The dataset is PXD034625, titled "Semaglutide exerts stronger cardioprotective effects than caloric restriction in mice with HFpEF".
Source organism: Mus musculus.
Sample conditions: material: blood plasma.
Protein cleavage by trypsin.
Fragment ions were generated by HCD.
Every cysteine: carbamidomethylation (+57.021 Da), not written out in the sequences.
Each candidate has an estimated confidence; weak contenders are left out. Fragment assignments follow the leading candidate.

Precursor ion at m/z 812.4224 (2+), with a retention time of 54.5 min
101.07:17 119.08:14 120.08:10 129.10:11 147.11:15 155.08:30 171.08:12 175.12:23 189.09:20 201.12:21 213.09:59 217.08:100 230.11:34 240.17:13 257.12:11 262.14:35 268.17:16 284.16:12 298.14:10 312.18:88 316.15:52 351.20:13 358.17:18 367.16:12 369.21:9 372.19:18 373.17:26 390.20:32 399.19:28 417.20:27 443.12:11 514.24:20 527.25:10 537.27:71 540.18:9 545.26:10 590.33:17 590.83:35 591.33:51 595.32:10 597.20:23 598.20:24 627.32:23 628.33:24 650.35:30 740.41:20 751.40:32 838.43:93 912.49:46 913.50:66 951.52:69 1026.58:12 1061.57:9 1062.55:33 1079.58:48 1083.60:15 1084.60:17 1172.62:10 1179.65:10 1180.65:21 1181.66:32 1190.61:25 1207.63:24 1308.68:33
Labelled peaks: y1 147.11 | y2 262.14 | y3 390.20 | y4 537.27 | y5 650.35 | y6 751.40 | y7 838.43 | y8 951.52 | y9 1079.58 | y10 1207.63 | y11 1308.68 | b2 217.08 | b3 316.15 | b4 417.20 | b5 545.26 | y1-H2O 129.10 | y3-H2O 372.19 | y3-NH3 373.17 | y9-H2O 1061.57 | y9-NH3 1062.55 | y10-NH3 1190.61 | y10-H2O²⁺ 595.32 | b3-H2O 298.14 | b4-H2O 399.19 | b5-H2O 527.25 | a2 189.09 | int VT 201.12 | int TQ 230.11 | int QQ 257.12 | int TQQ 358.17 | Q immonium 101.07 | F immonium 120.08
Best candidate: TDVTQQLSTLFQDK (very likely)
Modified residues: none
Molecular formula: C70H114N18O26
Calculated mass: 1622.8152 Da
Precursor mass error: +9.3 ppm
Share of listed intensity explained: 55%
Bonds covered: 12 of 13
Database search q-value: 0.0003
Protein match: Apolipoprotein A-IV (Apoa4, P06728)
Residues: 52-65
Neutral mass: 1622.830 Da
Order not shown by the fragments: T1-D2